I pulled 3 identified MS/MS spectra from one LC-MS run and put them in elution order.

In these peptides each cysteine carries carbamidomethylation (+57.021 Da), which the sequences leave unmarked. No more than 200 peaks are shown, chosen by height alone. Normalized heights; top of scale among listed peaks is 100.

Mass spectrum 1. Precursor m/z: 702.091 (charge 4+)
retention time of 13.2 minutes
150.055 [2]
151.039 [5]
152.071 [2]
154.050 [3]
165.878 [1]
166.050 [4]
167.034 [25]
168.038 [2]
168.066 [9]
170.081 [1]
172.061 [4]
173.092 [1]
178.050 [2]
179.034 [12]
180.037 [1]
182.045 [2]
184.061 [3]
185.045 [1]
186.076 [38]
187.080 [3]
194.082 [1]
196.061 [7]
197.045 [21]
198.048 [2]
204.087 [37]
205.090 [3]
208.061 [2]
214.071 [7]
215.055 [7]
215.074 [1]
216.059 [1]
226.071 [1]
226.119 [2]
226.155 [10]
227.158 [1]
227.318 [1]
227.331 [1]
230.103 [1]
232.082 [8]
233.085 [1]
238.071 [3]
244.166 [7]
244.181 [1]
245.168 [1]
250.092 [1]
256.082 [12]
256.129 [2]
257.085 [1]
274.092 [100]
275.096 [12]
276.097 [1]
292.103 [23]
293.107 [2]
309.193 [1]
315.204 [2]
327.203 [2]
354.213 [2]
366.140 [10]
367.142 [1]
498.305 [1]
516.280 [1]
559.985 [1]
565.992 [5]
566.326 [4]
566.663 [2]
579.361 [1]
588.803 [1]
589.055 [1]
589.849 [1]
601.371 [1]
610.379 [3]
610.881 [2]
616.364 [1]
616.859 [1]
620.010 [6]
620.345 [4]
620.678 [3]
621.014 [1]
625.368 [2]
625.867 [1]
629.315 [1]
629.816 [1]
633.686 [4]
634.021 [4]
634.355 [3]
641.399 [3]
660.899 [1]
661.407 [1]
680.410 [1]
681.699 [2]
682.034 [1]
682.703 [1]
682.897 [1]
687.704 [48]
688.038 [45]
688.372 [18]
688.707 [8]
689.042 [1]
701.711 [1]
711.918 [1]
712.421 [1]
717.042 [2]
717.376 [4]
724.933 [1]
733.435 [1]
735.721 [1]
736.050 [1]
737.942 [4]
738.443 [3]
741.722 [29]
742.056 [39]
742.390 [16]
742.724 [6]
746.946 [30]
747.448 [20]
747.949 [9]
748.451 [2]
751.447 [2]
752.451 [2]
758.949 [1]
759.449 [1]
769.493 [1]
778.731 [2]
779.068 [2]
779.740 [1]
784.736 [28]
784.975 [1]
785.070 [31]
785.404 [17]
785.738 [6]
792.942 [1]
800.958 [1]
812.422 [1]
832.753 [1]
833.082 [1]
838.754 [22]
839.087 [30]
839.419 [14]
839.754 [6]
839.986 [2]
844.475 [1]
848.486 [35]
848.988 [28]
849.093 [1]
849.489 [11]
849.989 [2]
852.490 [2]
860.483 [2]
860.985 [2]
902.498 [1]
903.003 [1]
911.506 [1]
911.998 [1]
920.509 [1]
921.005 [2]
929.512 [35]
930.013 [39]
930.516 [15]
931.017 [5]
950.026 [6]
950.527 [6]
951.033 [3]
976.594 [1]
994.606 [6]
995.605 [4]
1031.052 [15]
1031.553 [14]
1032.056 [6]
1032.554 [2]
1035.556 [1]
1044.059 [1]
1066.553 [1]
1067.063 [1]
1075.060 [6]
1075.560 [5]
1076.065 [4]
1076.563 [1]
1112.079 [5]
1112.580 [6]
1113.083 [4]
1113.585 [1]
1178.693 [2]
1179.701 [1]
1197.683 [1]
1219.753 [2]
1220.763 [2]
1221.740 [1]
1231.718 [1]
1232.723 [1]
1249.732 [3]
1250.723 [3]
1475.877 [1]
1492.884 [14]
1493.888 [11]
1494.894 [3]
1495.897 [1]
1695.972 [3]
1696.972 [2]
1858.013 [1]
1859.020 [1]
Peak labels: 274.09 is NeuAc-H2O | 186.08 is HexNAc-H2O | 204.09 is HexNAc | 848.49 is Y1^2 | 746.95 is Y0^2 | 848.99 is Y1^2 isotope | 292.10 is NeuAc | 747.45 is Y0^2 isotope | 1492.88 is Y0 | 275.10 is NeuAc-H2O isotope | 1493.89 is Y0 isotope | 849.49 is Y1^2 2nd isotope | 226.16 is y2-H2O | 366.14 is HexHexNAc | 747.95 is Y0^2 2nd isotope | 168.07 is HexNAc-2H2O | 244.17 is y2 | 994.61 is y9 | 565.99 is Y1^3 | 566.33 is Y1^3 isotope | 995.61 is y9 isotope | 1494.89 is Y0 2nd isotope | 610.38 is y11^2 | 1249.73 is b12 | 205.09 is HexNAc isotope | 187.08 is HexNAc-H2O isotope | 1695.97 is Y1 | 641.40 is y6 | 852.49 is b8 | 849.99 is Y1^2 3rd isotope | 1219.75 is y11 | 293.11 is NeuAc isotope | 256.13 is b3-H2O | 315.20 is y3 | 226.12 is internal PQ | 566.66 is Y1^3 2nd isotope | 625.37 is b12^2 | 327.20 is internal TPK | 748.45 is Y0^2 3rd isotope | 1220.76 is y11 isotope | 610.88 is y11^2 isotope | 354.21 is internal KPQ | 1696.97 is Y1 isotope | 1178.69 is b11 | 976.59 is y9-H2O | 1231.72 is b12-H2O | 367.14 is HexHexNAc isotope | 276.10 is NeuAc-H2O 2nd isotope | 498.31 is Y0^3 | 579.36 is internal PKPQK | 616.36 is b12-H2O^2 | 1232.72 is b12-H2O isotope | 680.41 is internal PQKPTK | 227.16 is y2-H2O isotope | 660.90 is y12^2 | 625.87 is b12^2 isotope | 1495.90 is Y0 3rd isotope | 309.19 is internal TPK-H2O | 661.41 is y12^2 isotope | 245.17 is y2 isotope | 1221.74 is a12 | 1179.70 is b11 isotope
Proposed peptide: ATTPKPQKPTKAPK with O-linked sugar of composition HexNAc2Hex2NeuAc2 (+1312.455 Da) (unlocalised)
Match probability: 90%
Alternative assignments: nothing close

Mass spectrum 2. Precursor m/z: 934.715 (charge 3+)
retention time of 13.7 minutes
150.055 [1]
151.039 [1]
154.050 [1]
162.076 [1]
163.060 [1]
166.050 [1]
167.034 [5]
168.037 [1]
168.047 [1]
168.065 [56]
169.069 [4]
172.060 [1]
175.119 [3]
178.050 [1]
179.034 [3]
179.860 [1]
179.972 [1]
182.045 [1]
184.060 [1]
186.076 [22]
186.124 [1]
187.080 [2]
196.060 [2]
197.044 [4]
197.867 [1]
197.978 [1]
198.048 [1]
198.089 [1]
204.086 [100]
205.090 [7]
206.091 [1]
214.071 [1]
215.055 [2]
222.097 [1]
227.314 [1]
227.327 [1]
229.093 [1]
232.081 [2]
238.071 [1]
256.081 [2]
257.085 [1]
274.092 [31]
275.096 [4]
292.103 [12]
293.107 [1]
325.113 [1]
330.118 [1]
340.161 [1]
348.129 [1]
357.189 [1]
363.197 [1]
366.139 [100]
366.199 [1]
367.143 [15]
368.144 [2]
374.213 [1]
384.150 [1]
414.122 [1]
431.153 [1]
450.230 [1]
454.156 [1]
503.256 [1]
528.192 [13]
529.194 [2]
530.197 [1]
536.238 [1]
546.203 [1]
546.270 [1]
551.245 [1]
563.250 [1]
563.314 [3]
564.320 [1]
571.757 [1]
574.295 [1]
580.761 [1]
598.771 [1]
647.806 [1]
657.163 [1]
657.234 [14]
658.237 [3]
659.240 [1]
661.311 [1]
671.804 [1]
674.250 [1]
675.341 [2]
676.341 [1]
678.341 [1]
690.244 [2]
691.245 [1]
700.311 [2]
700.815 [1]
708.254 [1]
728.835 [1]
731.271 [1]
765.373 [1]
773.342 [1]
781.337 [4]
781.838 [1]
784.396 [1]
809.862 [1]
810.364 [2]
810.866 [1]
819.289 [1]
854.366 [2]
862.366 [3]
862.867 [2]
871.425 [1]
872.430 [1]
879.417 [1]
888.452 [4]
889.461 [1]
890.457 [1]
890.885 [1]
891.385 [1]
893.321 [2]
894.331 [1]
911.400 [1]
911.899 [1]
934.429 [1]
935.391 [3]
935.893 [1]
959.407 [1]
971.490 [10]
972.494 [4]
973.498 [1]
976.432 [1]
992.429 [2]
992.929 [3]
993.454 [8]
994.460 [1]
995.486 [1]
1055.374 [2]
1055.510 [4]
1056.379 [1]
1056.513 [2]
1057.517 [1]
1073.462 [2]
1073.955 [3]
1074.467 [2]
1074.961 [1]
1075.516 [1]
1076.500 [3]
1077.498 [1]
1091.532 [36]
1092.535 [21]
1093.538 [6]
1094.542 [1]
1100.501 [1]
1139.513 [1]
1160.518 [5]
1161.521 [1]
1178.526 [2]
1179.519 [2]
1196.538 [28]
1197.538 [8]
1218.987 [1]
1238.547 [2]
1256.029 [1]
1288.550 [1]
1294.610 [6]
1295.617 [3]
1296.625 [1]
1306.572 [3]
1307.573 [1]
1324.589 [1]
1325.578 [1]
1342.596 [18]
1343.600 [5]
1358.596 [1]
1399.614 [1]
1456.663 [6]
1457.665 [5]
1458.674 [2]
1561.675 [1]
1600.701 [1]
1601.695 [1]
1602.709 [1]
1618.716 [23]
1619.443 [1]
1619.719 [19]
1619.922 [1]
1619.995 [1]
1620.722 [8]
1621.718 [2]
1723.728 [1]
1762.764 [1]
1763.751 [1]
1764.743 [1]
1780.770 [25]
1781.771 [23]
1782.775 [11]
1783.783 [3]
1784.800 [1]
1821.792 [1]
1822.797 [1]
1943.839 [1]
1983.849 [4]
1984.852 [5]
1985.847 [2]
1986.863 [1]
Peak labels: 366.14 is HexHexNAc | 204.09 is HexNAc | 168.07 is HexNAc-2H2O | 1091.53 is Y1 | 274.09 is NeuAc-H2O | 1780.77 is Y5 | 1781.77 is Y5 isotope | 1618.72 is Y4 | 186.08 is HexNAc-H2O | 1092.54 is Y1 isotope | 1619.72 is Y4 isotope | 367.14 is HexHexNAc isotope | 657.23 is HexHexNAcNeuAc | 528.19 is Hex2HexNAc | 292.10 is NeuAc | 1782.78 is Y5 2nd isotope | 1620.72 is Y4 2nd isotope | 205.09 is HexNAc isotope | 1456.66 is Y3 | 1093.54 is Y1 2nd isotope | 1294.61 is Y2 | 1457.67 is Y3 isotope | 169.07 is HexNAc-2H2O isotope | 275.10 is NeuAc-H2O isotope | 888.45 is Y0 | 658.24 is HexHexNAcNeuAc isotope | 1295.62 is Y2 isotope | 1783.78 is Y5 3rd isotope | 175.12 is y1 | 368.14 is HexHexNAc 2nd isotope | 1458.67 is Y3 2nd isotope | 187.08 is HexNAc-H2O isotope | 810.36 is Y4^2 isotope | 1621.72 is Y4 3rd isotope | 529.19 is Hex2HexNAc isotope | 675.34 is y6 | 809.86 is Y4^2 | 374.21 is y3 | 1296.63 is Y2 2nd isotope | 889.46 is Y0 isotope | 891.39 is Y5^2 isotope | 890.89 is Y5^2 | 293.11 is NeuAc isotope | 206.09 is HexNAc 2nd isotope | 659.24 is HexHexNAcNeuAc 2nd isotope | 676.34 is y6 isotope | 1094.54 is Y1 3rd isotope | 890.46 is Y0 2nd isotope | 810.87 is Y4^2 2nd isotope | 530.20 is Hex2HexNAc 2nd isotope
Proposed peptide: N[+1913.6770]VTAEQAR
Match probability: 90%
Alternative assignments: nothing close
Chemical formula: C108H180N18O67
Order not fixed by the main ion series: N1-V2, T3-E5, Q6-A7

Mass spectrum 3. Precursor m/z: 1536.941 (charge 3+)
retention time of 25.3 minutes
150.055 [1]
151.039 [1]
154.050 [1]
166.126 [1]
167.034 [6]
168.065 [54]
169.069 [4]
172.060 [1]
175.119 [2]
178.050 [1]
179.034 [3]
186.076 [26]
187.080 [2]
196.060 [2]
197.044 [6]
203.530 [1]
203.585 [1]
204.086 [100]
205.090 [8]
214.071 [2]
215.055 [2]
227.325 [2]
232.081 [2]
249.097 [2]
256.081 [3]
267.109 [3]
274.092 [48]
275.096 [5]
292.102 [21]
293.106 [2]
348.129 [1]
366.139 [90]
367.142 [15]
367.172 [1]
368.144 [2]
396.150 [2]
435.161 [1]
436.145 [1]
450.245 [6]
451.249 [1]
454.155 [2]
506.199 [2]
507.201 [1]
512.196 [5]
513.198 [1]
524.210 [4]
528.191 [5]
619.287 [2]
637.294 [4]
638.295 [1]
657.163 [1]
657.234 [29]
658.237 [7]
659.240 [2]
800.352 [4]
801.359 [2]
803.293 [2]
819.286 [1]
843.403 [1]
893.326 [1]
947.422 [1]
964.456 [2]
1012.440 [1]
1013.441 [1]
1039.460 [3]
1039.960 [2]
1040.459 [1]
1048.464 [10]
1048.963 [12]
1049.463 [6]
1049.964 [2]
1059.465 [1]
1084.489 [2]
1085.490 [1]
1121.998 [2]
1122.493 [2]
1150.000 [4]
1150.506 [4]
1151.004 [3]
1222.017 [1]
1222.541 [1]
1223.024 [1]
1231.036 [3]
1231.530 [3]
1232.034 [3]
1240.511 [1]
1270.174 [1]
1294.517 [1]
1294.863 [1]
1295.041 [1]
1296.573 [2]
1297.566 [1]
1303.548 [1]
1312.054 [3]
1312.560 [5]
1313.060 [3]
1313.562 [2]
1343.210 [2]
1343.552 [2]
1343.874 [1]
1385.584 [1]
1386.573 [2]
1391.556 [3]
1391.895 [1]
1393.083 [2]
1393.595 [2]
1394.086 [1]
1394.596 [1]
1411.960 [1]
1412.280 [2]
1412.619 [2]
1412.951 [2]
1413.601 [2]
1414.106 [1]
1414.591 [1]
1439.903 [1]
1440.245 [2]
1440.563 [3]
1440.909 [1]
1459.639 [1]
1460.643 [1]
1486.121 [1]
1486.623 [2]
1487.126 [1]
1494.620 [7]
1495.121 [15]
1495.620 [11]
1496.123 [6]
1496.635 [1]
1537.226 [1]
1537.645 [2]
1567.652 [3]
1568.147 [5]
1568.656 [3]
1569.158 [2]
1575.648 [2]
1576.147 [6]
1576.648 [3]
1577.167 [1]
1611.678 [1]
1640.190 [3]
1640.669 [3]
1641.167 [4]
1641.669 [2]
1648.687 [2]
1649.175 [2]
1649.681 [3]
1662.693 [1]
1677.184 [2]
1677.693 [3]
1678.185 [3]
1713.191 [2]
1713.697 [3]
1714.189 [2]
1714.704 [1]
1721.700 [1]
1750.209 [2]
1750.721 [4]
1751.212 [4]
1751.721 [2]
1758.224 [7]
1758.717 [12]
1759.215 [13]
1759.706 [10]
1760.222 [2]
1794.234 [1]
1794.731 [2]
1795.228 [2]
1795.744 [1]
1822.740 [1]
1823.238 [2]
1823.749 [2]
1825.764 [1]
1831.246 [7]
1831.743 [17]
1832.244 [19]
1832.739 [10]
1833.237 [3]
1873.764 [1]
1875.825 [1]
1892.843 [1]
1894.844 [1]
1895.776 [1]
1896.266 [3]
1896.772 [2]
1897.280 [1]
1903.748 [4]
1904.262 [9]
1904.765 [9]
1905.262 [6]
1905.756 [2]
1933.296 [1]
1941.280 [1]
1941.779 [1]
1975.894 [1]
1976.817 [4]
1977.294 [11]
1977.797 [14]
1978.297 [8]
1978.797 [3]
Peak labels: 204.09 is HexNAc | 366.14 is HexHexNAc | 168.07 is HexNAc-2H2O | 274.09 is NeuAc-H2O | 657.23 is HexHexNAcNeuAc | 186.08 is HexNAc-H2O | 292.10 is NeuAc | 367.14 is HexHexNAc isotope | 1048.96 is Y1^2 isotope | 1048.46 is Y1^2 | 205.09 is HexNAc isotope | 658.24 is HexHexNAcNeuAc isotope | 1049.46 is Y1^2 2nd isotope | 450.25 is y3 | 275.10 is NeuAc-H2O isotope | 512.20 is HexHexNAcFuc | 528.19 is Hex2HexNAc | 1312.56 is Y4^2 isotope | 800.35 is b7 | 524.21 is b5 | 637.29 is b6 | 1150.51 is Y2^2 isotope | 169.07 is HexNAc-2H2O isotope | 1150.00 is Y2^2 | 1313.06 is Y4^2 2nd isotope | 1231.53 is Y3^2 isotope | 1151.00 is Y2^2 2nd isotope | 267.11 is b2 | 1231.04 is Y3^2 | 1312.05 is Y4^2 | 1232.03 is Y3^2 2nd isotope | 396.15 is b3 | 368.14 is HexHexNAc 2nd isotope | 293.11 is NeuAc isotope | 801.36 is b7 isotope | 1049.96 is Y1^2 3rd isotope | 659.24 is HexHexNAcNeuAc 2nd isotope | 1393.08 is Y5^2 | 506.20 is b5-H2O | 619.29 is b6-H2O | 249.10 is b2-H2O | 1393.60 is Y5^2 isotope | 187.08 is HexNAc-H2O isotope | 175.12 is y1 | 1313.56 is Y4^2 3rd isotope | 451.25 is y3 isotope | 1394.09 is Y5^2 2nd isotope | 1892.84 is Y0 | 435.16 is b4-H2O | 1012.44 is b9 | 513.20 is HexHexNAcFuc isotope | 638.30 is b6 isotope | 507.20 is b5-H2O isotope | 1394.60 is Y5^2 3rd isotope | 1013.44 is b9 isotope
Proposed peptide: EHEGAIYPDN[+2715.9626]TTDFQR
Match probability: 90%
Alternative assignments: nothing close
Chemical formula: C185H286N30O105
Order not fixed by the main ion series: E1-H2, G4-A5, P8-D9, N10-D13, F14-Q15

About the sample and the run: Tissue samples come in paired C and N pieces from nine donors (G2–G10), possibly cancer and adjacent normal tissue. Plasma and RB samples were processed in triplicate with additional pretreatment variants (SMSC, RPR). For digestion, trypsin was used. Fragmentation used: HCD.